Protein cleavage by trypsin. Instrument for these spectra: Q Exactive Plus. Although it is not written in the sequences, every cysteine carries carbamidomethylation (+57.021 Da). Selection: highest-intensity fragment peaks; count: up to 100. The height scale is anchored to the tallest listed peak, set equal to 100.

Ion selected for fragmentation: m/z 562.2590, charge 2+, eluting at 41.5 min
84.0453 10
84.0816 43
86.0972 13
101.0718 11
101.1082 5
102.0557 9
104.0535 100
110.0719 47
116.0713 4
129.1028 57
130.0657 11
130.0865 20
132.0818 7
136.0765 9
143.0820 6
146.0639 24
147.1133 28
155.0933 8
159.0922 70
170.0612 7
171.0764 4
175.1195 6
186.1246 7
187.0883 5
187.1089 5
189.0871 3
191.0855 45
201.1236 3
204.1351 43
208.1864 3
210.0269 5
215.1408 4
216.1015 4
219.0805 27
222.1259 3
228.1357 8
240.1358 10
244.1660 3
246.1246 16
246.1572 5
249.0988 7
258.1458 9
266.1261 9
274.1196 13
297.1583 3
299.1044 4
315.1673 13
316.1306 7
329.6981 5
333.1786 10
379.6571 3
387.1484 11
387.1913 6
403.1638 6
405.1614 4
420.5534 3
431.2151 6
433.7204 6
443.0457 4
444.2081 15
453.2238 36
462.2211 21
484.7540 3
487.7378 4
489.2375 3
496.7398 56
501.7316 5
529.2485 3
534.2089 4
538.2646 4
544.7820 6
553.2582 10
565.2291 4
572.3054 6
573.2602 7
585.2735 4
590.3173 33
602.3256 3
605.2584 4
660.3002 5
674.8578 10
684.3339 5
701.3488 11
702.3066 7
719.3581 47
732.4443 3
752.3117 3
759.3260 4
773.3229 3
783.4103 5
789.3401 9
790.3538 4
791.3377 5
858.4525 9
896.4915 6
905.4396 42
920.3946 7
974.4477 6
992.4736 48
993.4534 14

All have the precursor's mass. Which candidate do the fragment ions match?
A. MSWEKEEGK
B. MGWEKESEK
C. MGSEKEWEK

Which one? A, MSWEKEEGK. The matched b and y ions number 14 for A, 3 for B and 4 for C.

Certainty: 0.99
Ions assigned: 104.0535 is immonium M, 159.0922 is immonium W, 129.1028 is y1-H2O, 496.7398 is y8++, 992.4736 is y8, 719.3581 is y6, 191.0855 is a2, 204.1351 is y2, 84.0816 is immonium K-NH3, 905.4396 is y7, 453.2238 is y7++, 590.3173 is y5, 147.1133 is y1, 219.0805 is b2, 462.2211 is y4, 130.0865 is y1-NH3, 246.1246 is int. SW-CO, 444.2081 is y4-H2O, 315.1673 is y3-H2O, 274.1196 is int. SW, 701.3488 is y6-H2O, 387.1484 is b3-H2O, 84.0453 is immonium E-H2O, 553.2582 is precursor-H2O++, 333.1786 is y3, 240.1358 is int. EK-H2O, 258.1458 is int. EK, 102.0557 is immonium E, 186.1246 is y2-H2O, 316.1306 is int. WE, 403.1638 is int. SWE, 572.3054 is y5-H2O, 387.1913 is int. EKE, 791.3377 is b6, 101.1082 is immonium K, 187.1089 is y2-NH3, 487.7378 is y8-H2O++, 405.1614 is b3, 534.2089 is b4